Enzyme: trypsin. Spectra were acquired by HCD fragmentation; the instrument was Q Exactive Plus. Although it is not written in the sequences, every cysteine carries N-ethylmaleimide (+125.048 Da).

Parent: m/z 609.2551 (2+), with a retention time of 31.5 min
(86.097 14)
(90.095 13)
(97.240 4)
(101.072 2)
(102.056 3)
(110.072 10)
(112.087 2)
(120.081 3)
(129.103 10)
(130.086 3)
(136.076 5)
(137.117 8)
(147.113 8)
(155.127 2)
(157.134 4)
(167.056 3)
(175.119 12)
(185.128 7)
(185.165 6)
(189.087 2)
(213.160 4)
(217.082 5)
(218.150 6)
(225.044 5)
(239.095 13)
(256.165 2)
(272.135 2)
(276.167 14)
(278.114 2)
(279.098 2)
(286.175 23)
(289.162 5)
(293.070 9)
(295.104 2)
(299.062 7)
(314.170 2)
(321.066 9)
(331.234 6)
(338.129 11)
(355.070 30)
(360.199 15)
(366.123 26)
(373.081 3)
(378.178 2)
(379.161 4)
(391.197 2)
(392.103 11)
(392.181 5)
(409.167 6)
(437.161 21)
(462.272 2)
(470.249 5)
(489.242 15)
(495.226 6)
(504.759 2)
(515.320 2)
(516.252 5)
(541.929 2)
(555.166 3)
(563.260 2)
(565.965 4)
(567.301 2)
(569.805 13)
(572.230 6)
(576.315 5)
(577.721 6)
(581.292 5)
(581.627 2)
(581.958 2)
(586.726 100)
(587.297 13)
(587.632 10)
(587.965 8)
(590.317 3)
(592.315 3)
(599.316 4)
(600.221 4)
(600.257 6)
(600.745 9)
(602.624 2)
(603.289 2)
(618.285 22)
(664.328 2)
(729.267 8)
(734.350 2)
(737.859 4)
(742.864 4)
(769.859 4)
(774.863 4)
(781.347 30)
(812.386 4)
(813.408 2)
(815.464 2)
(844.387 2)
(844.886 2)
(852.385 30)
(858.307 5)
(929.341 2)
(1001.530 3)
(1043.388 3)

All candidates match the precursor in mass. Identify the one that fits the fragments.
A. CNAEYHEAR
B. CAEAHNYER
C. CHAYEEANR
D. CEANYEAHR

Answer: C (CHAYEEANR). Number of matched b and y ions: 3 for A, 3 for B, 15 for C and 3 for D.

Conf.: 99%
Annotation: 102.056 -> immonium E; 110.072 -> immonium H; 112.087 -> immonium R-17; 136.076 -> immonium Y; 175.119 -> y1; 272.135 -> y2-17; 289.162 -> y2; 338.129 -> a2; 360.199 -> y3; 366.123 -> b2; 409.167 -> a3; 437.161 -> b3; 489.242 -> y4; 495.226 -> y8^2; 572.230 -> a4; 600.221 -> b4; 600.745 -> parent-17^2; 618.285 -> y5; 729.267 -> b5; 781.347 -> y6; 852.385 -> y7; 858.307 -> b6; 929.341 -> b7; 1043.388 -> b8